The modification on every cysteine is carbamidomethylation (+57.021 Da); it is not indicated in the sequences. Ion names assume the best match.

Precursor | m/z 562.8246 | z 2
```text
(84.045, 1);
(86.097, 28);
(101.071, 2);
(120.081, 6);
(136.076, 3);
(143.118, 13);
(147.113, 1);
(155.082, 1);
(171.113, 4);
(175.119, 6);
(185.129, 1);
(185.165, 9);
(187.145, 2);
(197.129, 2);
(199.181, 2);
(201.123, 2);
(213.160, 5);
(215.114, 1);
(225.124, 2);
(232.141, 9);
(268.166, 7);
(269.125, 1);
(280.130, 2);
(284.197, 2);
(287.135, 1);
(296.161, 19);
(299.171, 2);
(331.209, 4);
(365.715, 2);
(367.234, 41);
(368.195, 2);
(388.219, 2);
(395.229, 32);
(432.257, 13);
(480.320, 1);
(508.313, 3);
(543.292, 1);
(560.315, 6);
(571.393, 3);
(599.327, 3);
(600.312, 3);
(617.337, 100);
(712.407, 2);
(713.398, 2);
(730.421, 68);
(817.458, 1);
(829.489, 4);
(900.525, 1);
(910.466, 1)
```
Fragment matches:
mz,ion
617.34,y6
730.42,y7
367.23,a4
395.23,b4
86.10,imm(L/I)
296.16,b3
143.12,int. AV-CO
432.26,y4
185.17,int. VI-CO
232.14,y2
268.17,a3
560.32,y5
175.12,y1
213.16,int. VI
829.49,y8
331.21,y3
171.11,int. AV
600.31,y6-NH3
599.33,y6-H2O
508.31,b5
365.72,y7 2+
712.41,y7-H2O
713.40,y7-NH3
201.12,int. TV
284.20,int. LAV
197.13,a2
101.07,imm(Q)
299.17,int. IGQ
225.12,b2
900.53,y9
287.14,int. GQT
84.05,a1
269.13,int. GQT-H2O
215.11,y2-NH3
185.13,int. LA
480.32,a5
543.29,y5-NH3
Ranking:
1) (-17.03)-QLAVIGQTVGR [0.99]
Modifications: cyclisation to pyroglutamate on the N-terminus | Formula: C49H85N15O15 | Theoretical neutral mass: 1123.6350 Da | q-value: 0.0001 | From protein: Carboxysome formation protein (ccmA, P72864) | Residues whose order the peaks leave open: Q1-L2

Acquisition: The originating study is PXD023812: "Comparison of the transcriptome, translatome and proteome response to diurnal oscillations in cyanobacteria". Taxonomy: Synechocystis sp. PCC 6803 substr. GT-I. Sample details: strain: PCC 6803 substrain GT-I; material: cells; medium: BG-11; setting: turbidostat photobioreactor, artificial day-night light regime, 7% CO2. Digestion was done with trypsin. Acquired on Q Exactive HF with HCD.